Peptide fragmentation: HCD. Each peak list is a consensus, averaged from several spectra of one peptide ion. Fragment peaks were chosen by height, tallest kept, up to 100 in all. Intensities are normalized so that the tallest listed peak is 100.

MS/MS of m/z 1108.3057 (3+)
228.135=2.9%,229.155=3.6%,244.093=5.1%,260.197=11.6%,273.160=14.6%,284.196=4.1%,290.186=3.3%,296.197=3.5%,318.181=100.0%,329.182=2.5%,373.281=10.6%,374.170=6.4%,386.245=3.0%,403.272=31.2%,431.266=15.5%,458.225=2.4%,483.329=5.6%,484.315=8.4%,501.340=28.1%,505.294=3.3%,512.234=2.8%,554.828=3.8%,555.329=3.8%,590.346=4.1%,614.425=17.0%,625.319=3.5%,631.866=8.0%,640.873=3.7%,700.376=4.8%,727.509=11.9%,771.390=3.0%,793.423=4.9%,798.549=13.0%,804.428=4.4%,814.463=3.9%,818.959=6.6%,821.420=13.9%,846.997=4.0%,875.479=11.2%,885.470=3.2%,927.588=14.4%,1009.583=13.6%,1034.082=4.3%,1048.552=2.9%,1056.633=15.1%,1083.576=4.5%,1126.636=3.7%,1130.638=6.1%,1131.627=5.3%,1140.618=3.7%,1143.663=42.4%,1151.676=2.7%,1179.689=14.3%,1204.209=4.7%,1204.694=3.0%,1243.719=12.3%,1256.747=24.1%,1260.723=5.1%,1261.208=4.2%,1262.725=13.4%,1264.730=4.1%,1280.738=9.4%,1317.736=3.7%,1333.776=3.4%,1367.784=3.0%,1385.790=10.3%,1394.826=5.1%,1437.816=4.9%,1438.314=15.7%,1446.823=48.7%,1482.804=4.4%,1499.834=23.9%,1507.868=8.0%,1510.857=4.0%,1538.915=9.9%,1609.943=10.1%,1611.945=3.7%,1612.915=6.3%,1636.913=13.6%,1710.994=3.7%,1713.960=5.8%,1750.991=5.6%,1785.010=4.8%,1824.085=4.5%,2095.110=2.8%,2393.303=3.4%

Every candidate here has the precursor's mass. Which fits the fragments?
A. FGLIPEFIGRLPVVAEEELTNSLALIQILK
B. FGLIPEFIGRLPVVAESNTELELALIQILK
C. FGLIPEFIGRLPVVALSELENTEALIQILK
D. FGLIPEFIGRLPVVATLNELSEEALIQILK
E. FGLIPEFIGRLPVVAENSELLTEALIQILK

Candidate D, FGLIPEFIGRLPVVATLNELSEEALIQILK. Count of matched b and y ions: 17 for A, 17 for B, 18 for C, 27 for D and 18 for E.

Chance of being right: 0.99
Assignments:
- 228.14: int(LN)
- 244.09: int(NE)
- 260.20: y2
- 284.20: int(GLI)
- 290.19: a3
- 296.20: int(PVV)
- 318.18: b3
- 329.18: int(TLN)
- 373.28: y3
- 374.17: int(PEF)
- 403.27: a4
- 431.27: b4
- 458.23: int(TLNE)
- 483.33: y4-H2O
- 484.32: y4-NH3
- 501.34: y4
- 614.43: y5
- 700.38: int(PEFIGR)
- 727.51: y6
- 798.55: y7
- 804.43: b7
- 847.00: b16-H2O²⁺
- 927.59: y8
- 1034.08: b19²⁺
- 1056.63: y9
- 1126.64: y10-NH3
- 1130.64: b10
- 1131.63: b10+i
- 1143.66: y10
- 1243.72: b11
- 1256.75: y11
- 1333.78: y24²⁺
- 1367.78: y12-H2O
- 1385.79: y12
- 1437.82: y26-H2O²⁺
- 1438.31: y26-NH3²⁺
- 1446.82: y26²⁺
- 1482.80: y13-NH3
- 1499.83: y13
- 1538.92: b14
- 1609.94: b15
- 1612.92: y14
- 1710.99: b16
- 1713.96: y15
- 1785.01: y16
- 1824.09: b17